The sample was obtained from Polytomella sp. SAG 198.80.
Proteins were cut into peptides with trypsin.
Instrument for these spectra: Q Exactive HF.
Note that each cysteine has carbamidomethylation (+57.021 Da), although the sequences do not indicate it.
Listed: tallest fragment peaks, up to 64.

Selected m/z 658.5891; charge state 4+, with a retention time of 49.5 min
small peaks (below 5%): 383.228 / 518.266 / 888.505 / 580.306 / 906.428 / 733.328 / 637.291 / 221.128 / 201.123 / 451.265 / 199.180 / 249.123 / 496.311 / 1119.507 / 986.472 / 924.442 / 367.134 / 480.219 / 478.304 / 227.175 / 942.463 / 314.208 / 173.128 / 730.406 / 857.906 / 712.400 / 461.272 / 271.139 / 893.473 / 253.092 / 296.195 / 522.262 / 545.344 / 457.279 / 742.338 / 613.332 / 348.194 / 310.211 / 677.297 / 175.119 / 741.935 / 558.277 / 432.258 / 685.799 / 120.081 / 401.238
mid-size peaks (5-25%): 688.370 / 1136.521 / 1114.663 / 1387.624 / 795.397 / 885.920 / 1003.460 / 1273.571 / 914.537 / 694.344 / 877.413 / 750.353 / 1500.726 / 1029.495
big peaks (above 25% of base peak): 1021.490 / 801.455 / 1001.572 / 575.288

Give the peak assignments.
  175.119 y1
  451.265 y3
  580.306 y4
  694.344 y5
  795.397 y6
  924.442 y7
  1021.490 y8
  1136.521 y9
  1273.571 y10
  637.291 y10++
  1387.624 y11
  885.920 y15++
  942.463 y16++
  1029.495 y18++
  227.175 b2
  906.428 y7-H2O
  685.799 y11-NH3++
  742.338 y12-NH3++
  877.413 y15-NH3++
  310.211 b3-H2O
  457.279 b4-H2O
  730.406 b7-H2O
  199.180 a2
  173.128 int SI-CO
  201.123 int SI
  221.128 int TF-CO
  249.123 int TF
  253.092 int HD
  271.139 int GNV
  367.134 int NHD
  461.272 int ITFV
  480.219 int INHD
  120.081 immonium F

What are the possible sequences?
IITFVSSIGNVINHDPETNEYLR (confidence 0.99)

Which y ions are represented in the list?
y1, y3, y4, y5, y6, y7, y8, y9, y10, y11, y15, y16 and y18.

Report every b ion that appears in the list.
b2.